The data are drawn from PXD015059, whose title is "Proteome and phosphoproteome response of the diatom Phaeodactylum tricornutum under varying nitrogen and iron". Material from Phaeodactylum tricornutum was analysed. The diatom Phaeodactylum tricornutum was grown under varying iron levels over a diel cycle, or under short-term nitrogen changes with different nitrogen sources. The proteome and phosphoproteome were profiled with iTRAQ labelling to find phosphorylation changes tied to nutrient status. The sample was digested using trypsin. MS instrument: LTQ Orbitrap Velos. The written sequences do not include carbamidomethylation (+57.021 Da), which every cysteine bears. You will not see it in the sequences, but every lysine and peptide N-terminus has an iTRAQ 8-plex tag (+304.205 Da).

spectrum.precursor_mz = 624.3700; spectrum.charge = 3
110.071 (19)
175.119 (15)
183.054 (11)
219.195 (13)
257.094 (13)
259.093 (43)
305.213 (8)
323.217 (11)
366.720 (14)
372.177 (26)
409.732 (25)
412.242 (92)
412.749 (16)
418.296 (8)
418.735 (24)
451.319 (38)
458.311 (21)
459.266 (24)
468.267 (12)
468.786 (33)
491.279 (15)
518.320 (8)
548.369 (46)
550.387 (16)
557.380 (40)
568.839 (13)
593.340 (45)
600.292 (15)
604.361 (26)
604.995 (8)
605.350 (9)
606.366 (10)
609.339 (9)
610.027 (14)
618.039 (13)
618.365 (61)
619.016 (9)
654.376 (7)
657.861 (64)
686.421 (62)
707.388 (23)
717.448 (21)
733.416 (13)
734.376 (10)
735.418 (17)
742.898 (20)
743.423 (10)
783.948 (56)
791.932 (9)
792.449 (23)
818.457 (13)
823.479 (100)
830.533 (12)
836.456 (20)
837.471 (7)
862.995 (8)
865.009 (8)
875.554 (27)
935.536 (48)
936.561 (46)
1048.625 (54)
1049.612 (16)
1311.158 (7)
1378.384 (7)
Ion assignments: 175.12 (y(1) +R) | 458.31 (y(4) +AVL) | 557.38 (y(5) +V) | 686.42 (y(6) +E) | 823.48 (y(7) +H) | 412.24 (y(7)++) | 936.56 (y(8) +L) | 468.79 (y(8)++) | 518.32 (y(9)++ +V) | 568.84 (y(10)++ +T) | 606.37 (b(3) +SLT) | 735.42 (b(4) +E) | 836.46 (b(5) +T) | 935.54 (b(6) +V) | 1048.63 (b(7) +L) | 593.34 (b(8)++ +H) | 657.86 (b(9)++ +E) | 707.39 (b(10)++ +V) | 792.45 (b(12)++ +AV) | 818.46 (b(5)-H2O) | 618.37 (precursor-H2O+++) | 110.07 (imm(H)) | 305.21 (cleaved tag)
Assignment: SLTETVLHEVAVLR [99%]
Modifications: only the fixed ones
Formula: C76[13C]7H143N22[15N]O25
Calculated monoisotopic mass: 1870.0831 Da
Mass error: +2.7 ppm
Bonds covered: 10 of 13
Organism: Phaeodactylum tricornutum
Measured neutral mass: 1870.088 Da